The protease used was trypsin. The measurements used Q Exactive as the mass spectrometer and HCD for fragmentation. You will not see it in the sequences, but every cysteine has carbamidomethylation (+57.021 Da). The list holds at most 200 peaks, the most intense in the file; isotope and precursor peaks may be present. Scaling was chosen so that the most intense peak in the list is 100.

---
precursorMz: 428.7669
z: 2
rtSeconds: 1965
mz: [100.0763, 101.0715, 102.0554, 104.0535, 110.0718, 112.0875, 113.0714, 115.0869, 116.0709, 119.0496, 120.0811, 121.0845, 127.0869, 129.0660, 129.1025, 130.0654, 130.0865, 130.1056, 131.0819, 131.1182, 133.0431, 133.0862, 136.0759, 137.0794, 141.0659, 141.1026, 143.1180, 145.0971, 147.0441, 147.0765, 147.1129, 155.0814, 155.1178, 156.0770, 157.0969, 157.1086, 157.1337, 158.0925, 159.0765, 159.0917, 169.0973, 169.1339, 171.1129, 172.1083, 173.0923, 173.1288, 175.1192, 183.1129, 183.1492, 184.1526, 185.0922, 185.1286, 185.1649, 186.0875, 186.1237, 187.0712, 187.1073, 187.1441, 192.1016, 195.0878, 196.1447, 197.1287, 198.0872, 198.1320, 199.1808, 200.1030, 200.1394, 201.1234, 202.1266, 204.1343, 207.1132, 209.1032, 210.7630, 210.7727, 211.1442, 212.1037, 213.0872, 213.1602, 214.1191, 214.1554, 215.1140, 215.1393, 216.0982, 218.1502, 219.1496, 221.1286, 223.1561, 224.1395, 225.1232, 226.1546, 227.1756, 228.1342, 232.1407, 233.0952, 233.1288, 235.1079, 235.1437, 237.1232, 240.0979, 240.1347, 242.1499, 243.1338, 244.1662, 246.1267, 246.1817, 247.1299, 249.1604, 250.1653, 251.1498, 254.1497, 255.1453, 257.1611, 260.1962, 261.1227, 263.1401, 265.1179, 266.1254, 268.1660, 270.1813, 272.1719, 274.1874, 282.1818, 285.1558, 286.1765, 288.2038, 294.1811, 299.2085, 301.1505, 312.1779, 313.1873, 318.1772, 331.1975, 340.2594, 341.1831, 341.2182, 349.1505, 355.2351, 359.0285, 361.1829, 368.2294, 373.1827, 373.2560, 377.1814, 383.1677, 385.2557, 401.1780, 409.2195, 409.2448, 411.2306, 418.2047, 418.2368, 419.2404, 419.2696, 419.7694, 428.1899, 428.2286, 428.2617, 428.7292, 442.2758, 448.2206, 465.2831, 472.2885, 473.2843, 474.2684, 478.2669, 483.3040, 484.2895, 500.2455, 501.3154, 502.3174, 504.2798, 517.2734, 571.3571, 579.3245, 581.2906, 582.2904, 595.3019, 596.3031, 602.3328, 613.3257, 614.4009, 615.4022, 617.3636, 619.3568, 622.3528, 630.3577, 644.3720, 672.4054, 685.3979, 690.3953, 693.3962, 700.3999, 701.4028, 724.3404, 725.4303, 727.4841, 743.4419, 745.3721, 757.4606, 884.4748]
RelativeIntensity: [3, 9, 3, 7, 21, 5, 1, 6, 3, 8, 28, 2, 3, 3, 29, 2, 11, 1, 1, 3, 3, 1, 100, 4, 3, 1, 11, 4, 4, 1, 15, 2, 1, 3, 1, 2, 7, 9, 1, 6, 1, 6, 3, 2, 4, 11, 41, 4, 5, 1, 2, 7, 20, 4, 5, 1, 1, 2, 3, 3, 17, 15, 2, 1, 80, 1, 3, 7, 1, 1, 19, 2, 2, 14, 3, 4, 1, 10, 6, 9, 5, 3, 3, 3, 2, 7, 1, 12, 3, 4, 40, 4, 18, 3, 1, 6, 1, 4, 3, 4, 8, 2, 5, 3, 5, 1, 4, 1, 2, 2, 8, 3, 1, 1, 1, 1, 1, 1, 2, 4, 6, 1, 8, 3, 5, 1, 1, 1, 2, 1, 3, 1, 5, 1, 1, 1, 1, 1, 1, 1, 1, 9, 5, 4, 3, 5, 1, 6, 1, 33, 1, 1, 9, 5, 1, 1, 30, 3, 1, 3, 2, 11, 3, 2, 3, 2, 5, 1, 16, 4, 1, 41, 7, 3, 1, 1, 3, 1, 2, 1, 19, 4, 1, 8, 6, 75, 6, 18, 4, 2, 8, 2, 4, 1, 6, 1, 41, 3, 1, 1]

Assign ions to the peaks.
mz,ion
102.0554,imm E
112.0875,imm R-NH3
157.1086,y1-H2O+
158.0925,y1-NH3+
175.1192,y1+
199.1808,a2+
215.1140,y2-NH3+
227.1756,b2+
232.1407,y2+
270.1813,int IVG
340.2594,b3+
361.1829,y3+
401.1780,y4-NH3+
418.2047,y4+
500.2455,y5-NH3+
517.2734,y5+
613.3257,y6-NH3+
630.3577,y6+
725.4303,y7-H2O+
743.4419,y7+

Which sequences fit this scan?
LIIVGEGR
Confidence: confident

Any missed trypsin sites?
Zero.